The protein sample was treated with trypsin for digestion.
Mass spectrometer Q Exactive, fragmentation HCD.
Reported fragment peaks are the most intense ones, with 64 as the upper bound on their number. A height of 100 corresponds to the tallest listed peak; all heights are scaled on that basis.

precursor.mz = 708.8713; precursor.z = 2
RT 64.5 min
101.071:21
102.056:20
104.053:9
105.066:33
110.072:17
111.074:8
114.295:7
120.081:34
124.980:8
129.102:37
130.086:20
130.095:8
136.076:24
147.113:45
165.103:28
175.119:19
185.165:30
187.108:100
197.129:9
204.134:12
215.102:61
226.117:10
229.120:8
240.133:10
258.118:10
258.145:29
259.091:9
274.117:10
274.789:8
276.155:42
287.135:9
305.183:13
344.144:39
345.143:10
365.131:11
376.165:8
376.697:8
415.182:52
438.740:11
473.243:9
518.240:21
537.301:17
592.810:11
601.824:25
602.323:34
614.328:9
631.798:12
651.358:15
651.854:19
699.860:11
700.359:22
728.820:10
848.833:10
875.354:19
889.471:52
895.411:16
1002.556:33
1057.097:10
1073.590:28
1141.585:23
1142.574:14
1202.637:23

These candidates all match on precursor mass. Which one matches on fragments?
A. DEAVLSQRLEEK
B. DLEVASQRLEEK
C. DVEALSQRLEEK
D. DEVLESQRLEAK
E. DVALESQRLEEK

Pick C, DVEALSQRLEEK.

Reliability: near certain
Fragment assignments:
101.071 → imm(Q)
102.056 → imm(E)
129.102 → y1-H2O
130.086 → y1-NH3
147.113 → y1
187.108 → a2
215.102 → b2
229.120 → int. VE
258.145 → y2-H2O
259.091 → int. EE
276.155 → y2
344.144 → b3
415.182 → b4
537.301 → y9^2
601.824 → y10^2
602.323 → y10^2+i
651.358 → y11^2
651.854 → y11^2+i
699.860 → precursor-H2O^2
700.359 → precursor-NH3^2
889.471 → y7
1002.556 → y8
1073.590 → y9
1141.585 → b10
1202.637 → y10